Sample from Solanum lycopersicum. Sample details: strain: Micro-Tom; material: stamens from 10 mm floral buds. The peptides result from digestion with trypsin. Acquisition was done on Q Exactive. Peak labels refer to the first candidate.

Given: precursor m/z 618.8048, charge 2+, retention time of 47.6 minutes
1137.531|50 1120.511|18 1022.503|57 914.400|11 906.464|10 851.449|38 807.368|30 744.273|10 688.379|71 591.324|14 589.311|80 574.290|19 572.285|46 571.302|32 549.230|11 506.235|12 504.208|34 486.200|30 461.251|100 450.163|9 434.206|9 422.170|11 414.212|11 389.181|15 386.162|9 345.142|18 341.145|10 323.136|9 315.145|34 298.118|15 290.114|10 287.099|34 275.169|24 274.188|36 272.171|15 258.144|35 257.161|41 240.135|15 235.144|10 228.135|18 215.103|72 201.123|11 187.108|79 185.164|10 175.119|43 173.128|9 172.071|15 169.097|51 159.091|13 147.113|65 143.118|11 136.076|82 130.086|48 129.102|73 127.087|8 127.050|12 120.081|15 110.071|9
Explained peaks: 147.113 is y1 | 275.169 is y2 | 461.251 is y3 | 589.311 is y4 | 688.379 is y5 | 851.449 is y6 | 1022.503 is y8 | 1137.531 is y9 | 215.103 is b2 | 386.162 is b4 | 549.230 is b5 | 129.102 is y1-H2O | 130.086 is y1-NH3 | 257.161 is y2-H2O | 258.144 is y2-NH3 | 571.302 is y4-H2O | 572.285 is y4-NH3 | 1120.511 is y9-NH3 | 187.108 is a2 | 172.071 is internal GN | 228.135 is internal VQ | 287.099 is internal DGN | 315.145 is internal QW | 414.212 is internal VQW | 434.206 is internal GNYV | 450.163 is internal DGNY | 136.076 is imm Y | 159.091 is imm W
Peptide call: VDGNYVQWQK
How sure: 99%
Alternatives: -
Mods: none; Formula: C56H81N15O17; Monoisotopic mass: 1235.5935 Da; Explained intensity: 70%; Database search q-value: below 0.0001; Order not shown by the fragments: G3-N4